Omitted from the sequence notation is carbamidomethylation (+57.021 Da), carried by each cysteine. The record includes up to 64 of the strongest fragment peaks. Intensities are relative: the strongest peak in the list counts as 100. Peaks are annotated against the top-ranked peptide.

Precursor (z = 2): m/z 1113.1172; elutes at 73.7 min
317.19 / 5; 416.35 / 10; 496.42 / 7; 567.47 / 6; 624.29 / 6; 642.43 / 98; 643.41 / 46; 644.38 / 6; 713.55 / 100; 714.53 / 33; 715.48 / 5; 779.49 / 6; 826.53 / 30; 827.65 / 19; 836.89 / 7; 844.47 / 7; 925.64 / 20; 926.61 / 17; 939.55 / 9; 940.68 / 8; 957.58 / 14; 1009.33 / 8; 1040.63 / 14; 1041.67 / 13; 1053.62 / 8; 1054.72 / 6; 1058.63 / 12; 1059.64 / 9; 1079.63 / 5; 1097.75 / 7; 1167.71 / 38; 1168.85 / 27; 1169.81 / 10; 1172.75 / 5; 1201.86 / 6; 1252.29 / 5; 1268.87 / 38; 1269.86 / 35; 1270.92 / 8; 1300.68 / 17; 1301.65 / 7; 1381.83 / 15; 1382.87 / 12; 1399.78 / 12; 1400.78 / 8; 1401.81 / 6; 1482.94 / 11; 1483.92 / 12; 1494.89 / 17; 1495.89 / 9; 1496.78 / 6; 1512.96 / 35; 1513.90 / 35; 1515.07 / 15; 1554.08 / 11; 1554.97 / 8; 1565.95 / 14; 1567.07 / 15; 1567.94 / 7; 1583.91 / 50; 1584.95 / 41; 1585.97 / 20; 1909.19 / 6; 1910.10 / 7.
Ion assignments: 317.19 y(3), 416.35 y(4), 642.43 y(6), 713.55 y(7), 826.53 y(8), 925.64 y(9), 1053.62 y(10), 1167.71 y(12), 1268.87 y(13), 1381.83 y(14), 1482.94 y(15), 1554.08 y(16), 844.47 b(8), 957.58 b(9), 1058.63 b(10), 1172.75 b(12), 1300.68 b(13), 1399.78 b(14), 1512.96 b(15), 1583.91 b(16), 1909.19 b(19), 624.29 y(6)-H2O, 939.55 b(9)-H2O, 1040.63 b(10)-H2O, 1097.75 b(11)-H2O, 1494.89 b(15)-H2O, 1565.95 b(16)-H2O, 643.41 y(6) 13C, 714.53 y(7) 13C, 827.65 y(8) 13C, 1054.72 y(10) 13C, 1059.64 b(10) 13C, 1168.85 y(12) 13C, 1269.86 y(13) 13C, 1301.65 b(13) 13C, 1382.87 y(14) 13C, 1400.78 b(14) 13C, 1483.92 y(15) 13C, 1513.90 b(15) 13C, 1554.97 y(16) 13C, 1567.07 b(16)-H2O 13C, 1584.95 b(16) 13C
Proposed peptide: AMLQDIATLTGGQVIAPEVGLK
Estimated probability: 99%
PTMs: none
Molecular formula: C98H169N25O31S
Precursor mass error: +2.8 ppm
Explained intensity: 83%
Bonds covered: 12 of 21
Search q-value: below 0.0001

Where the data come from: Organism of origin: Cutibacterium granulosum DSM 20700. The proteins were cleaved with trypsin. These are CID spectra acquired on Orbitrap Fusion Lumos. Expect fragment mass errors of up to 0.5 m/z.